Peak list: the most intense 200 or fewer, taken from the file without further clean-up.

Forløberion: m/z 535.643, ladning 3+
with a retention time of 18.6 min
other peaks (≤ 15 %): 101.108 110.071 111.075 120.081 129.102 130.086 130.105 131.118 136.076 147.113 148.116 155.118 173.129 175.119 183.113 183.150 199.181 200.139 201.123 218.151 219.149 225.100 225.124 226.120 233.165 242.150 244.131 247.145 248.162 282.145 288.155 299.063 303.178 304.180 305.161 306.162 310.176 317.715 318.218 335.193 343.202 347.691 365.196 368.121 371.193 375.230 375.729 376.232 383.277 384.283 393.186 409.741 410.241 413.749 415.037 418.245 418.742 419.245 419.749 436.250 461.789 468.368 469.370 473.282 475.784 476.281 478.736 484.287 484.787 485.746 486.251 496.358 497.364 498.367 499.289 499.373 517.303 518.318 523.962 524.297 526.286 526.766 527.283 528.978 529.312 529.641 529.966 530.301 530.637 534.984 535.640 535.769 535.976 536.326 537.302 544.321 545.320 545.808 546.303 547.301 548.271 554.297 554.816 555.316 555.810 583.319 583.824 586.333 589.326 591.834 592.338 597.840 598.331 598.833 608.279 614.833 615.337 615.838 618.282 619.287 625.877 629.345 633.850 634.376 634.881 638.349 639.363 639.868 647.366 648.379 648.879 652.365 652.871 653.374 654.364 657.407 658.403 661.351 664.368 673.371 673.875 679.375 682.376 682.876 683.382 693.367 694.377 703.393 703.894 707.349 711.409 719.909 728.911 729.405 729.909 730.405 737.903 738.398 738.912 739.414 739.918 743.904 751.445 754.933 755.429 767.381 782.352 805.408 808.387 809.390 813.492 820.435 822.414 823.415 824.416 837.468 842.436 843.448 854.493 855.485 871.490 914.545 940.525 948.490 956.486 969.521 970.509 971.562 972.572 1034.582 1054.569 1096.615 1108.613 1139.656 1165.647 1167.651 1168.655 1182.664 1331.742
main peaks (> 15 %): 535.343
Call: KATNRPSVLTGGLYK
Confidence: 0.99
Modified residues: none | Monoisotopic mass: 1603.9046 Da | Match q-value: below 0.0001 | Protein: ABC-type transporter, periplasmic subunit (Celly_0154, F0RGG4)
Fragment assignments: 147.11 y1, 310.18 y2, 537.30 y5, 638.35 y6, 751.45 y7, 1034.58 y10, 703.39 y13 2+, 738.91 y14 2+, 200.14 b2, 854.49 b8, 484.29 b9 2+, 1182.66 b12, 591.83 b12 2+, 648.38 b13 2+, 729.91 b14 2+, 129.10 y1-H2O, 130.09 y1-NH3, 694.38 y13-H2O 2+, 183.11 b2-NH3, 554.30 b5-NH3, 738.40 b7-NH3, 837.47 b8-NH3, 418.74 b8-H2O 2+, 475.78 b9-NH3 2+, 1108.61 b11-NH3, 554.82 b11-NH3 2+, 1165.65 b12-NH3, 583.32 b12-NH3 2+, 639.36 b13-H2O 2+, 101.11 a1, 529.64 precursor-H2O 3+, 529.97 precursor-NH3 3+, 535.64 precursor 3+, 555.32 int PSVLTG, 136.08 imm Y, 130.11 y1-H2O M+1, 148.12 y1 M+1, 476.28 b9-NH3 2+ M+1, 484.79 b9 2+ M+1, 530.30 precursor-NH3 3+ M+1, 530.64 precursor-NH3 3+ M+2, 535.98 precursor 3+ M+1, 583.82 b12-NH3 2+ M+1, 592.34 b12 2+ M+1, 639.87 b13-H2O 2+ M+1, 648.88 b13 2+ M+1, 703.89 y13 2+ M+1, 730.41 b14 2+ M+1, 739.41 y14 2+ M+1, 739.92 y14 2+ M+2

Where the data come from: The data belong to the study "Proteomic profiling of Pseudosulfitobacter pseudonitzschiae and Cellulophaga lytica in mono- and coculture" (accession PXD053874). Organisms in this study: Cellulophaga lytica and Pseudosulfitobacter pseudonitzschiae. Experimental condition: material: cells from agar colonies; medium: RMAR agar (1.2% agar). Digest: trypsin. Instrument = Orbitrap Exploris 480; fragmentation = HCD.